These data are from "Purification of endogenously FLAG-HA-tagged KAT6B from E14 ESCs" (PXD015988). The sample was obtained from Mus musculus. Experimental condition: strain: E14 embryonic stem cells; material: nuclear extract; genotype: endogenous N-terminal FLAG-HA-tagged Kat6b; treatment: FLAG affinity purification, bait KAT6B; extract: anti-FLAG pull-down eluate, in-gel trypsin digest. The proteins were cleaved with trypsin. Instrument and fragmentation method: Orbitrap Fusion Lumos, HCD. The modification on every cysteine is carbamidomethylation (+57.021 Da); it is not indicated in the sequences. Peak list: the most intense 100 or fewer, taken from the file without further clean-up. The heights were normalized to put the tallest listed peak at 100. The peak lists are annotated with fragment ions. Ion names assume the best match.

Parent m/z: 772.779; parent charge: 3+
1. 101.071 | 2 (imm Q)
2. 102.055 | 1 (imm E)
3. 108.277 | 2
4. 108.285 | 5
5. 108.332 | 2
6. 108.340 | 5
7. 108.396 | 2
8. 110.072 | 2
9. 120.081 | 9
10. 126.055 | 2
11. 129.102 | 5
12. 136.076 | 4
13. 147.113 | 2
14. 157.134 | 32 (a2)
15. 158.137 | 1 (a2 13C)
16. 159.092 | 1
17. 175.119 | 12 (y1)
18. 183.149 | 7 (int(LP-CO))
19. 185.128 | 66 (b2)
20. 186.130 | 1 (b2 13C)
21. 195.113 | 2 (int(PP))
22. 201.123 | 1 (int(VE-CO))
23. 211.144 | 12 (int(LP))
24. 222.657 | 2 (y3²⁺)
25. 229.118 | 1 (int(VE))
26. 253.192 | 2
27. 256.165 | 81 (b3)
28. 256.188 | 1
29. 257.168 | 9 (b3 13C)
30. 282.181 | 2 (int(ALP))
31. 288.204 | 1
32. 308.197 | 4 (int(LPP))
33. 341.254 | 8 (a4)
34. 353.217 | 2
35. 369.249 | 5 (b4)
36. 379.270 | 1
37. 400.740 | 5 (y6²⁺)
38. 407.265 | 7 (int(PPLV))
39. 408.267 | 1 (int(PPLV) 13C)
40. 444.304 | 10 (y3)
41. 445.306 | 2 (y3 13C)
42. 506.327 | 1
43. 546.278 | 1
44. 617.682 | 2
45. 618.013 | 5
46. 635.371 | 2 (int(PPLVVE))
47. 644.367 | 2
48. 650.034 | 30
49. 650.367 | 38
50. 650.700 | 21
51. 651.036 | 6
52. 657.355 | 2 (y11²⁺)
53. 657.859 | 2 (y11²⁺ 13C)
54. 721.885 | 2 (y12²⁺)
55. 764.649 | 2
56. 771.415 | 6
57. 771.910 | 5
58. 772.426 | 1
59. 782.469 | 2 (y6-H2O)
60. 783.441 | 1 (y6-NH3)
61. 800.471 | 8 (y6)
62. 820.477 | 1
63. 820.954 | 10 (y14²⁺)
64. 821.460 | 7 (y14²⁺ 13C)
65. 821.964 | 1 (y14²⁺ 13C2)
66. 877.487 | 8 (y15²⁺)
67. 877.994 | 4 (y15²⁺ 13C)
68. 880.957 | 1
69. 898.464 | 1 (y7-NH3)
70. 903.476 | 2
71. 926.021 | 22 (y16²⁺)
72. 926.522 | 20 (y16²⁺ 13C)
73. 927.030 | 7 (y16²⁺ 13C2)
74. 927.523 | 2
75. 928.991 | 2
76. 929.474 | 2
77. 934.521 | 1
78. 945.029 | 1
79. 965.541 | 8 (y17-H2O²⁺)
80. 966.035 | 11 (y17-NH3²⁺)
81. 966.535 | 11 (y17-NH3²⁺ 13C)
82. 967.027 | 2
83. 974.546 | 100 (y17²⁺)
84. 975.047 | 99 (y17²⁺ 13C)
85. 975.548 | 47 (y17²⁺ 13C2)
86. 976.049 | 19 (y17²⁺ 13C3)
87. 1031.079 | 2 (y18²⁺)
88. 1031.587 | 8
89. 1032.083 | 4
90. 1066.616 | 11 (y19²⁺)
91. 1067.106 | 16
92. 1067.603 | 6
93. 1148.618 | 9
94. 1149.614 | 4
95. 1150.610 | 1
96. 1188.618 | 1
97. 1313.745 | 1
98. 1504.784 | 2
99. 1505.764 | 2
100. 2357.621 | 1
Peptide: ALALPPLVVEGIEVDQLDLRR
Reliability: high, 99%
Alternatives: -
Modifications: none
Matched intensity: 74%
Backbone bonds with an ion: 11 of 20
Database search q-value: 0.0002
Source protein: General transcription factor IIIC, polypeptide 3 (Gtf3c3, Q3TMP1)
Protein's organism: Mus musculus
Order not shown by the fragments: A1-L2, G11-D15, Q16-D18, L19-R20